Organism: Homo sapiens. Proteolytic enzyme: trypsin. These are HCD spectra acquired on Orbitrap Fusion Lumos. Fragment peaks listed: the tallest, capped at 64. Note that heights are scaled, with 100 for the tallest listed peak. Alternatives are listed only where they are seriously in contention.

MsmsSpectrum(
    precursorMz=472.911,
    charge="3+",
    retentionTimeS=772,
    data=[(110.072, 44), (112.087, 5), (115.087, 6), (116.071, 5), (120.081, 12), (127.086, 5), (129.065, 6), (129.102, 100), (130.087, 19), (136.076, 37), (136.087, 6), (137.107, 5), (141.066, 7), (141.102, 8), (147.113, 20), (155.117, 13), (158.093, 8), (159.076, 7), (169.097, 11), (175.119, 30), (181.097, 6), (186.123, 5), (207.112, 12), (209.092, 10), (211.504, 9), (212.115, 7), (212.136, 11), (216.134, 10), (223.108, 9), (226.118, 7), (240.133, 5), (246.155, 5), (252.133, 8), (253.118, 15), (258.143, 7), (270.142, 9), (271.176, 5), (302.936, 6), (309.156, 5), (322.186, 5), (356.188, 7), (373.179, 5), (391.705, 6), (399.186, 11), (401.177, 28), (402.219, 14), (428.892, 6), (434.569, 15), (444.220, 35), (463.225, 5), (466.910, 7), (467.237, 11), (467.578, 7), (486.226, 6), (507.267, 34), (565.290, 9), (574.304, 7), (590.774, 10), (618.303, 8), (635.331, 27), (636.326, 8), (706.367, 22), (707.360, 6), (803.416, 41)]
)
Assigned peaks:
- 175.119: y(1) +R
- 322.186: y(2) +F
- 507.267: y(4) +GQ
- 635.331: y(5) +Q
- 706.367: y(6) +A
- 803.416: y(7) +P
- 402.219: y(7) 2+
- 574.304: y(10) 2+ +ESK
- 270.142: b(2) +[+26.0157]-DK
- 399.186: b(3) +E
- 486.226: b(4) +S
- 356.188: b(6) 2+ +KP
- 391.705: b(7) 2+ +A
- 158.093: y(1)-NH3
- 618.303: y(5)-NH3
- 565.290: y(10)-H2O 2+
- 252.133: b(2)-H2O
- 253.118: b(2)-NH3
- 466.910: parent-H2O 3+
- 467.237: parent-NH3 3+
- 112.087: imm R-NH3
- 120.081: imm F
Ranking:
1. [+26.0157]-DKESKPAQGQFR [85%]
2. none of these [15%]
Intensity explained: 36% | Taxon: Homo sapiens